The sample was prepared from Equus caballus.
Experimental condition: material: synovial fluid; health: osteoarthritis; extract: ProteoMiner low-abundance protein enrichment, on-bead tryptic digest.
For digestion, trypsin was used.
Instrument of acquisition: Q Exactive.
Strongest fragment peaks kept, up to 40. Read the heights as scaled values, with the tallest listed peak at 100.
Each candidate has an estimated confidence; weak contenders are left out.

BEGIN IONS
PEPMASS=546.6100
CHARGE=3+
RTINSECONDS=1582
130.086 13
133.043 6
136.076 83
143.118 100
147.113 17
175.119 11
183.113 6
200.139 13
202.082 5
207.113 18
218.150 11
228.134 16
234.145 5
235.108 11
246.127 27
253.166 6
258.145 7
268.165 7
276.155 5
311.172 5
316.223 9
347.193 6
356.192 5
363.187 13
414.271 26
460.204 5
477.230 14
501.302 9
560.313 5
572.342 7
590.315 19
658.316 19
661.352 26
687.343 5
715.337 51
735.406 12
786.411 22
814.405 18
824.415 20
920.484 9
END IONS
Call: LRSEGDGVYALNSEK - firm
PTMs: none; Precursor mass error: +1.5 ppm; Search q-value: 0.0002; Protein's organism: Equus caballus; Neutral mass: 1636.808 Da; Residues whose order the peaks leave open: L1-D6
Peaks accounted for:
130.086,y1-NH3
136.076,imm(Y)
147.113,y1
200.139,int LN-CO
202.082,int NS
207.113,int YA-CO
228.134,int LN
235.108,int YA
253.166,b2-NH3
258.145,y2-H2O
276.155,y2
363.187,y3
460.204,y4-NH3
477.230,y4
590.315,y5
658.316,b6
661.352,y6
687.343,a7
715.337,b7
786.411,a8
814.405,b8
824.415,y7